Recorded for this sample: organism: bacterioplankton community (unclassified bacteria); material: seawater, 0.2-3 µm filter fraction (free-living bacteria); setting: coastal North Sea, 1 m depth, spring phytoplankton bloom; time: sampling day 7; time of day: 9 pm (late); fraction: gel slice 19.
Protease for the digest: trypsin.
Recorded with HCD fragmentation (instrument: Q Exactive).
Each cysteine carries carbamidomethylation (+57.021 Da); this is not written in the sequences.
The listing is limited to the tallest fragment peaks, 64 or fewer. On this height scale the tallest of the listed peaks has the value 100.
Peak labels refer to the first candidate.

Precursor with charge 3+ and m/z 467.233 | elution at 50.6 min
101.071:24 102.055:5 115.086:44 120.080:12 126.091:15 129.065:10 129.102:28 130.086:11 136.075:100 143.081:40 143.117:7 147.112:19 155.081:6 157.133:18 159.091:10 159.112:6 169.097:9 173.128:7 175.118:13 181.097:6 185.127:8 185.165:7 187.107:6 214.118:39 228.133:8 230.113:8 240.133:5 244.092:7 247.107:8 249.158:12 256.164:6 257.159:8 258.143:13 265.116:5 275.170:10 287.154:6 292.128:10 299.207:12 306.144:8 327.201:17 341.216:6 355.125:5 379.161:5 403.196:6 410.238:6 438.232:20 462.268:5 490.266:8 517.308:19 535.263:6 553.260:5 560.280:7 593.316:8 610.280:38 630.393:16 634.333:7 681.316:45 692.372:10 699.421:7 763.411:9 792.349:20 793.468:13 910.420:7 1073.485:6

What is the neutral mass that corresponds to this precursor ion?
1398.677 Da = 3 × (m/z − 1.00728).

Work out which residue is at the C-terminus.
K (lysine).

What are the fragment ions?
Q immonium 101.071
a(2) 115.086
int AG 129.065
y(1)-H2O 129.102
y(1)-NH3 130.086
Y immonium 136.075
b(2) 143.081
y(1) 147.112
int AL-CO 157.133
int AL 185.127
b(3) 214.118
int TQ 230.113
int AGD 244.092
int YT-H2O 247.107
int AAL 256.164
y(2)-H2O 257.159
y(2)-NH3 258.143
int YT 265.116
y(2) 275.170
int YQ 292.128
a(4) 299.207
b(4) 327.201
y(3) 438.232
a(5) 462.268
b(5) 490.266
y(4) 553.260
y(5) 610.280
y(6) 681.316
y(7)-NH3 792.349
y(8) 910.420
y(9) 1073.485

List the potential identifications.
AAALYTQAGDYQK
Probability: 99%

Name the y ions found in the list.
y1, y2, y3, y4, y5, y6, y8 and y9.

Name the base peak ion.
The peak at m/z 136.075 is the ion Y immonium, which here means the immonium ion of tyrosine.

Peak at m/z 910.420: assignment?
It is y(8) at m/z 910.420: the last 8 residues (TQAGDYQK), charge 1+.

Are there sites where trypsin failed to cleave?
The peptide contains none.